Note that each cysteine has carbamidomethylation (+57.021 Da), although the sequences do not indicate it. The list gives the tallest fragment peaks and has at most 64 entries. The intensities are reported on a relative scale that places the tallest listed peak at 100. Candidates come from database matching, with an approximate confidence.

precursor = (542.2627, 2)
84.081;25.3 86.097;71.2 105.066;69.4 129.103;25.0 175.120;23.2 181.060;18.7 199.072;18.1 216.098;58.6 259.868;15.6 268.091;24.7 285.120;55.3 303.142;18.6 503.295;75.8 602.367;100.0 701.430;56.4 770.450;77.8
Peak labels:
602.367  y5
770.450  y7-H3PO4
503.295  y4
86.097  imm L/I
216.098  b2
701.430  y6
285.120  b3-H3PO4
175.120  y1
199.072  b2-NH3
Peptide call: SQS[Phospho]VVSQIR
How sure: 99%
Mods: phosphorylation on S3
Calculated monoisotopic mass: 1082.5121 Da
Mass error: -1.2 ppm
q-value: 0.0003
Precursor neutral mass: 1082.511 Da

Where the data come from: Source organism: Caenorhabditis elegans. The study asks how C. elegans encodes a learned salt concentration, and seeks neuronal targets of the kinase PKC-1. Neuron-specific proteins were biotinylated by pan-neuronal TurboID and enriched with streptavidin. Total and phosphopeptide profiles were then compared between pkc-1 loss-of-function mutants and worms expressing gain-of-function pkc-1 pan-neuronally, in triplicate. Experimental condition: material: whole animals, neuronal proteins labelled by TurboID; genotype: pan-neuronal pkc-1(A160E) gain of function; pan-neuronal TurboID; time: young adult; extract: streptavidin-enriched proteins, phosphopeptides. Cleaved with trypsin. Setup: Q Exactive HF, HCD.